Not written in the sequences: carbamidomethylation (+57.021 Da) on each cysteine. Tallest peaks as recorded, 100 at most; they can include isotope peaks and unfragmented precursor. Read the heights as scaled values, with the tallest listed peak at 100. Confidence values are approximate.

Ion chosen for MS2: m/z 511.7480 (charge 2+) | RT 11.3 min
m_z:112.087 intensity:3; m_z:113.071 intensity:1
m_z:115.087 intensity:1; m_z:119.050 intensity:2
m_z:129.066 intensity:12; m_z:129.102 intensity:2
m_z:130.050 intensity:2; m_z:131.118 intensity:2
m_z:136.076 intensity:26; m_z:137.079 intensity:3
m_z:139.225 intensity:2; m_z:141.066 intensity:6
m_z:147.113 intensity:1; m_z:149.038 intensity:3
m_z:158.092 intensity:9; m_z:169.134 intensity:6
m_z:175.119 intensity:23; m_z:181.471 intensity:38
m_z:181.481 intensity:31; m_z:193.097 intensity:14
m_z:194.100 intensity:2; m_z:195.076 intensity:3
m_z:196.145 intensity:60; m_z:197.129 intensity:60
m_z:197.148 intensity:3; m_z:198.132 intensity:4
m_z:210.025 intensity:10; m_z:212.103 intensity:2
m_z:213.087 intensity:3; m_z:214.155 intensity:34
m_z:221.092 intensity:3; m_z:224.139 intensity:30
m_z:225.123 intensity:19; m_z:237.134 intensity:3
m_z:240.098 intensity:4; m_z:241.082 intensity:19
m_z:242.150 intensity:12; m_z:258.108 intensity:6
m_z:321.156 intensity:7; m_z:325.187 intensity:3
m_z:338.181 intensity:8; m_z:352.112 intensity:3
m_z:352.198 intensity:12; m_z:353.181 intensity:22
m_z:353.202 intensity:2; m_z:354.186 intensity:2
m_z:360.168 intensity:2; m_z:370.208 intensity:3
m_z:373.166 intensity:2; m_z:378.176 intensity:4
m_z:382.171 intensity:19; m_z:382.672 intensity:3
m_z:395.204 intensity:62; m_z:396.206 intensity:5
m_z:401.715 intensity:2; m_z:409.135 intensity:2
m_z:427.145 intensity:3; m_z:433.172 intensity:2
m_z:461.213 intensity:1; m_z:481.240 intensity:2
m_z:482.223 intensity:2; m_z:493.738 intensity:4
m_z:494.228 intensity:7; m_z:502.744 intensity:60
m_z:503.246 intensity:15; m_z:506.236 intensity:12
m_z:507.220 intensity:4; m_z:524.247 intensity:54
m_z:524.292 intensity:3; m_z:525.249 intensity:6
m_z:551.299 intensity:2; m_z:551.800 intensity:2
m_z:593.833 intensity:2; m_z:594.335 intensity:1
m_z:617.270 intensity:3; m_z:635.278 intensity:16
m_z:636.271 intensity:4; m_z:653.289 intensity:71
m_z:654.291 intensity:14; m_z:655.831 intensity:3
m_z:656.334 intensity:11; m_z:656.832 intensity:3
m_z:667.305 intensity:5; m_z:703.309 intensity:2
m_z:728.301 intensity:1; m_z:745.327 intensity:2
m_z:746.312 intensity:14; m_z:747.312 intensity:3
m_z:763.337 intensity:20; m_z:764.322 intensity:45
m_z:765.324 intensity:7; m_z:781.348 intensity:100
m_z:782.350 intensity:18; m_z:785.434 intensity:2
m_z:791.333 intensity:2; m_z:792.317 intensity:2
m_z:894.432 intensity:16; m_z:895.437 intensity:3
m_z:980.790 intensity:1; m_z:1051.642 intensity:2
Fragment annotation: 112.087 is immonium R-NH3; 136.076 is immonium Y; 137.079 is immonium Y 13C; 158.092 is y(1)-NH3; 175.119 is y(1); 193.097 is internal-GY-CO; 194.100 is internal-GY-CO 13C; 214.155 is a(2); 221.092 is internal-GY; 224.139 is b(2)-H2O; 225.123 is b(2)-NH3; 240.098 is internal-QE-H2O; 242.150 is b(2); 258.108 is internal-QE; 321.156 is y(2)-NH3; 338.181 is y(2); 352.198 is b(3)-H2O; 353.181 is b(3)-NH3; 353.202 is b(3)-H2O 13C; 354.186 is b(3)-NH3 13C; 370.208 is b(3); 378.176 is y(3)-NH3; 382.171 is y(6)-H2O^2; 382.672 is y(6)-H2O^2 13C; 395.204 is y(3); 396.206 is y(3) 13C; 481.240 is b(4)-H2O; 482.223 is b(4)-NH3; 502.744 is precursor-H2O^2; 503.246 is precursor-H2O^2 13C; 506.236 is y(4)-H2O; 507.220 is y(4)-NH3; 524.247 is y(4); 525.249 is y(4) 13C; 635.278 is y(5)-H2O; 653.289 is y(5); 654.291 is y(5) 13C; 667.305 is b(6)-H2O; 763.337 is y(6)-H2O; 764.322 is y(6)-NH3; 765.324 is y(6)-NH3 13C; 781.348 is y(6); 782.350 is y(6) 13C; 894.432 is y(7); 895.437 is y(7) 13C
Assignment: QLQEEGYR - 99%
Modifications: none
Mass error: -1.4 ppm
Matched intensity: 68%

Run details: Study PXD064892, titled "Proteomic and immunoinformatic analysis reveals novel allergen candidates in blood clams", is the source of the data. Proteins were digested with trypsin. Instrument for these spectra: Orbitrap Exploris 240.